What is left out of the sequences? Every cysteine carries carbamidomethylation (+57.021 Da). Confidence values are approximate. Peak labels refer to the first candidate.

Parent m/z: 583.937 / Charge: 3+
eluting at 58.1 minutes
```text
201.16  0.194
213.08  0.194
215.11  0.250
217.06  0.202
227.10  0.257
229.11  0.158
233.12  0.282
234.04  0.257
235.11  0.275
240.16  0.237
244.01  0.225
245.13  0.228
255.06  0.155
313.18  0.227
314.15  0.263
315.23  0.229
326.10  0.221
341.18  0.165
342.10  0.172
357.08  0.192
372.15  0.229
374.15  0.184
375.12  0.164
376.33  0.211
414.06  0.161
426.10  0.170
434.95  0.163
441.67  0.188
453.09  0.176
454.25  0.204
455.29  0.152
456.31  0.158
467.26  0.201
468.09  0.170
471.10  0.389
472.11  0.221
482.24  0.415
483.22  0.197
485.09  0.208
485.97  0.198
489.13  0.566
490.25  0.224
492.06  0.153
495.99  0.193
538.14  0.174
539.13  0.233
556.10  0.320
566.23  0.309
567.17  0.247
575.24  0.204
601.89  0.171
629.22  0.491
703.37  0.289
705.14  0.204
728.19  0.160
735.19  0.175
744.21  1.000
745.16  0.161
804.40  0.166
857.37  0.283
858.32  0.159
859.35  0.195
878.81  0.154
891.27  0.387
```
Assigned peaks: y3 +CFR = 482.24, y4 +F = 629.22, y5 +D = 744.21, y6 +F = 891.27, b7 = 859.35, y5 isotope = 745.16
Possible identities:
1) EKPFEDLFDFCFR [0.90]
Explained intensity: 17%; Protein: DNA polymerase III subunit alpha (dnaE, O34623); Residues: 823-835; Protein's organism: Bacillus subtilis; Neutral mass: 1748.789 Da; Order not shown by the fragments: E1-L7, C11-R13

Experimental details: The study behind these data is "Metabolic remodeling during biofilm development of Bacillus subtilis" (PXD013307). Origin (species): Bacillus subtilis subsp. subtilis NCIB 3610 = ATCC 6051 = DSM 10. Cleavage enzyme: trypsin. Dissociation method: HCD. Expect fragment mass errors of up to 0.5 m/z.